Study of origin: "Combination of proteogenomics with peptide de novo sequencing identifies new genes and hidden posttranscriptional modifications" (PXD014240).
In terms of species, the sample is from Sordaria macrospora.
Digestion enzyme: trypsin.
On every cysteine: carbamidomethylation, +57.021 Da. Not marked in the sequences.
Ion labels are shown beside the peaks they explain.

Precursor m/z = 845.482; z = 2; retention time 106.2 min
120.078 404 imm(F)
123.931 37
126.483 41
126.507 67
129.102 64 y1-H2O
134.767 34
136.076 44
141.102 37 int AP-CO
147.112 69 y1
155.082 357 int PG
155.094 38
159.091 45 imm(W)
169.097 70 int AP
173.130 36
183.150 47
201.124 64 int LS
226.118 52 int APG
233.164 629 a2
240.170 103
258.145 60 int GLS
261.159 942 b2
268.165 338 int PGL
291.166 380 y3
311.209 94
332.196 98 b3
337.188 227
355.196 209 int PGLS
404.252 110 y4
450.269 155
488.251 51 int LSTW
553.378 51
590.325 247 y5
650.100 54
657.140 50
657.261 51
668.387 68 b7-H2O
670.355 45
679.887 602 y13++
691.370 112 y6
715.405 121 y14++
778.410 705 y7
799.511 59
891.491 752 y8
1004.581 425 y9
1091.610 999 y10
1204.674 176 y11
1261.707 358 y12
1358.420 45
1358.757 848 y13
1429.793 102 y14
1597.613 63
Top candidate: IFAPGLSILSTWIGSK
Confidence in the match: confident, 99%
Mods: none
Molecular formula: C81H128N18O21
Intensity explained: 88%
Bonds covered: 13 of 15
Protein: Uncharacterized protein (SMACR_01351, A0A8S8ZR45)
Location: 363-378
Protein's organism: Sordaria macrospora
Residues the ladder does not order: I1-F2, G14-S15